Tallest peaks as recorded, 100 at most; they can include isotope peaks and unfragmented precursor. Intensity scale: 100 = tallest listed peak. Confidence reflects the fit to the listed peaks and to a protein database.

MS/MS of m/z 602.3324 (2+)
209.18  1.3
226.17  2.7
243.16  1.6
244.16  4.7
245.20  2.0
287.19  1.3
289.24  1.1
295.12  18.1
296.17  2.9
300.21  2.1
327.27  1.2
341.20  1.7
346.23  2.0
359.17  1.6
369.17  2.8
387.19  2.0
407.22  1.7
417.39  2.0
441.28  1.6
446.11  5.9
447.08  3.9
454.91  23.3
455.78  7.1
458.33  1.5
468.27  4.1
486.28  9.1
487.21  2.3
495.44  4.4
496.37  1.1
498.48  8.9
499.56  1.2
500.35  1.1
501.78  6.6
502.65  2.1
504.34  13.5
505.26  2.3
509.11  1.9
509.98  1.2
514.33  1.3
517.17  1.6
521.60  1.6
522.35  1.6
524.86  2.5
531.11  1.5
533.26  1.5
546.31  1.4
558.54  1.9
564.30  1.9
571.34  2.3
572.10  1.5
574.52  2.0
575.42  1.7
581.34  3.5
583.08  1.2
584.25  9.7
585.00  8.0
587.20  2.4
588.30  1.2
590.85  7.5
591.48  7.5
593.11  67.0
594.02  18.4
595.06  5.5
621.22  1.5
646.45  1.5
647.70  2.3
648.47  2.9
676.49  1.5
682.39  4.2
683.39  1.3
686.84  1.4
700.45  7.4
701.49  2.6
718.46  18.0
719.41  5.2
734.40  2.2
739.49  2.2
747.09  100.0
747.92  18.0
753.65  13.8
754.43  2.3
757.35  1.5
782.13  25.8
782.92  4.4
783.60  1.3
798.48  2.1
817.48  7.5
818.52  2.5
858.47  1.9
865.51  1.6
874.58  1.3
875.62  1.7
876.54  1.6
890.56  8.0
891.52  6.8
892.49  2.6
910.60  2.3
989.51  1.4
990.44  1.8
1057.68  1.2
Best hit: ADSLVLTGTGAAK
Match probability: 0.99
Precursor error: -0.3 ppm
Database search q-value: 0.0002
Protein match: Uncharacterized protein (CHLRE_07g328700v5, A0A2K3DJR4)
Residues: 111-123
Taxon: Chlamydomonas reinhardtii
Measured neutral mass: 1202.650 Da
Order not fixed by the main ion series: A1-L4, L6-T7, G8-T9, G10-K13
Assignments:
mz,ion
346.23,y4
369.17,b4-H2O
468.27,b5-H2O
486.28,b5
504.34,y6
505.26,y6 M+1
581.34,b6-H2O
593.11,prec-H2O++
682.39,b7-H2O
683.39,b7-H2O M+1
718.46,y8
719.41,y8 M+1
739.49,b8-H2O
817.48,y9
818.52,y9 M+1

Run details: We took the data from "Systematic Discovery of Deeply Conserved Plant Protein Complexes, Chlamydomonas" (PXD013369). Species of origin: Chlamydomonas reinhardtii. Sample conditions: run type: fraction series; strain: UTEX 2337 (cell wall-less); material: whole cells; extract: nuclear extract (CelLytic PN kit); method: size exclusion fractionation (BioSep-SEC-s4000), Orbitrap Fusion; fraction: 27. For digestion, trypsin was used. Fragment masses are of low resolution, good to about 0.5 m/z.